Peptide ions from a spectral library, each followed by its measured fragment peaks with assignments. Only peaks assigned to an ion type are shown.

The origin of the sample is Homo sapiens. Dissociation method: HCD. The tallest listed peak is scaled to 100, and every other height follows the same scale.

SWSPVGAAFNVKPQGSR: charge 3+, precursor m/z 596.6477
120.082	17	immonium F
129.103	20	int(VG-CO)
157.098	11	int(VG)
169.134	25	int(PV-CO)
175.120	13	y1
185.093	12	int(SP)
197.129	12	int(PV)
246.125	64	a2
274.120	71	b2
325.189	11	int(PVGA)
361.151	10	b3
396.227	9	int(PVGAA)
476.599	28	y14+++
516.786	11	y9++
539.267	9	b5-H2O
544.287	87	y5
552.305	16	y10++
587.823	15	y11++
607.324	15	y12-H2O++
616.334	93	y12++
665.868	34	y13++
672.383	30	y6
714.395	100	y14++
749.403	12	y15-NH3++
757.912	75	y15++
771.446	15	y7
885.496	26	y8
1032.565	22	y9
1103.602	19	y10
1231.653	18	y12
Reliability: 0.99

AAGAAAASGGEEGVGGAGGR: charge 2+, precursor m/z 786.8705
143.082	6	b2
175.120	4	y1
200.104	20	b3
232.141	5	y2
243.147	22	a4
271.140	45	b4
289.164	21	y3
314.183	10	a5
342.176	66	b5
385.220	8	a6
395.205	10	b6-H2O
413.215	74	b6
417.224	21	y5
466.243	19	b7-H2O
474.242	90	y6
484.254	32	b7
553.278	24	b8-H2O
630.330	53	y8
759.382	10	y9
888.425	9	y10
945.443	41	y11
1002.461	91	y12
1089.493	100	y13
1160.531	77	y14
1231.559	38	y15
Reliability: 0.99

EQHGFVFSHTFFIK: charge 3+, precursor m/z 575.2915
110.072	70	immonium H
120.081	75	immonium F
129.103	54	y1-H2O
130.087	58	y1-NH3
147.113	74	y1
195.089	18	int(HG)
240.098	38	b2-H2O
241.082	20	b2-NH3
249.123	9	int(TF)
258.109	16	b2
260.197	21	y2
304.165	9	int(GFV)
342.156	9	int(HGF)
377.157	36	b3-H2O
395.167	17	b3
396.189	10	int(TFF)
396.724	16	y6++
407.265	13	y3
431.236	9	y7-H2O++
434.178	17	b4-H2O
440.241	9	y7++
441.226	10	int(HGFV)
489.591	11	y12+++
489.927	12	y12+++ M+1
513.774	11	y8++
554.334	24	y4
569.288	61	p-H2O+++
569.622	100	p-H2O+++ M+1
581.248	36	b5-H2O
650.300	14	b11-H2O++
655.383	54	y5
665.351	18	y11++
665.855	28	y11++ M+1
680.315	49	b6-H2O
698.327	14	b6
723.832	9	b12-H2O++
724.334	14	b12-H2O++ M+1
733.885	29	y12++
734.384	29	y12++ M+1
792.442	26	y6
827.385	14	b7-H2O
879.477	27	y7
1026.542	15	y8
Reliability: 0.99